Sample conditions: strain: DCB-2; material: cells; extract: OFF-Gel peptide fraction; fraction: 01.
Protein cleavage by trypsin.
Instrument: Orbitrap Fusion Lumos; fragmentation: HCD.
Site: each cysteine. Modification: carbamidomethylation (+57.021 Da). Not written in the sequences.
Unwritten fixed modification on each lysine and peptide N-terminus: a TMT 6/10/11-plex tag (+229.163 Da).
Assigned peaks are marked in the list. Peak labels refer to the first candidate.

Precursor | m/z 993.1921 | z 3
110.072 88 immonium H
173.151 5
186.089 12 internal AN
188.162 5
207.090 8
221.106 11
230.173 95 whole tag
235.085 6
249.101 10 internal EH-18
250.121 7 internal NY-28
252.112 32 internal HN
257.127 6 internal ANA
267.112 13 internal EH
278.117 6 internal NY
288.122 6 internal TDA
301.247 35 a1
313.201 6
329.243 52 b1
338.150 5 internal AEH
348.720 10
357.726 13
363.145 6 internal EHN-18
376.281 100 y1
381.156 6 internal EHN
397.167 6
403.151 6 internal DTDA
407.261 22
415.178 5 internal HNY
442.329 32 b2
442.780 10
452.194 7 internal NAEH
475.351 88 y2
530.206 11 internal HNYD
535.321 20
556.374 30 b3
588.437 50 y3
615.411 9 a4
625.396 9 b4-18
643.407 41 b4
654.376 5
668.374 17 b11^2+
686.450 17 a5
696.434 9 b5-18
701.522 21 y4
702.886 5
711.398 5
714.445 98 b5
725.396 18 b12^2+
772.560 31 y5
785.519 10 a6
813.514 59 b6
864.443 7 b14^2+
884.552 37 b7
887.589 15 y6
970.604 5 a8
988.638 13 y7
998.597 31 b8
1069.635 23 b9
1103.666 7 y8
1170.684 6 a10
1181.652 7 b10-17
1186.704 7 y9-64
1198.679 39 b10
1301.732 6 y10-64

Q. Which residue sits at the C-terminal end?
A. K, lysine.

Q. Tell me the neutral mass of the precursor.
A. Result 2976.554 Da; calc: (m/z − 1.00728) × 3.

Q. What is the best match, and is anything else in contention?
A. VLNSAVANAEHNYDM(+15.99)DTDALIVK
ID confidence: 99%

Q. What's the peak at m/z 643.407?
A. Assignment for m/z 643.407: b4, i.e. the first 4 residues (VLNS), charge 1+.

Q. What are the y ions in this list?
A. y1, y2, y3, y4, y5, y6, y7 and y8.

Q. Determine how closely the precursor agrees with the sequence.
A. Against the calculated m/z of 993.1829, the error is +9.3 ppm.

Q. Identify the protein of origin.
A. Large ribosomal subunit protein uL22 (rplV, B8G1X1), residues 51 to 73.